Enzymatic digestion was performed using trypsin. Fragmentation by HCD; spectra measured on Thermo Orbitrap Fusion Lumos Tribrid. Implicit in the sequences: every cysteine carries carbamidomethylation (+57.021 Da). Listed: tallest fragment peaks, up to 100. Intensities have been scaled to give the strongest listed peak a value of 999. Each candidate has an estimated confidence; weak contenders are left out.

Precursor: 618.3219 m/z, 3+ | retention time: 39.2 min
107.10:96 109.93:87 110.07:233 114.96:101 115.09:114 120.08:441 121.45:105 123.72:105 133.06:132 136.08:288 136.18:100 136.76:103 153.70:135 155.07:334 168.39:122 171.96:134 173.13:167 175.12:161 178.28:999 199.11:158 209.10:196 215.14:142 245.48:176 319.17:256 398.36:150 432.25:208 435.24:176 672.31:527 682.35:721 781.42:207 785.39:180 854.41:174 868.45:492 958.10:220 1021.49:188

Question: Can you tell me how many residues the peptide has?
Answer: 17 residues.

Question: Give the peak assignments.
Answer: 682.35 = y6 | 672.31 = b6 | 868.45 = y8 | 120.08 = Imm-F | 136.08 = Imm-Y | 319.17 = y3 | 110.07 = Imm-H | 432.25 = y4 | 781.42 = y7 | 209.10 = b2 | 785.39 = b7 | 854.41 = b8-H2O | 175.12 = y1

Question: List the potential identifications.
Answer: AHTSFQISLSVSYIGSR
Certainty: very strong

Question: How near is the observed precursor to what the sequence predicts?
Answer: Referenced to the computed m/z of 618.3232, the error is -2.2 ppm.

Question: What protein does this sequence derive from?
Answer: Alpha-2-macroglobulin (A2M, Q7SIH1, Bos taurus), residues 1394 to 1410.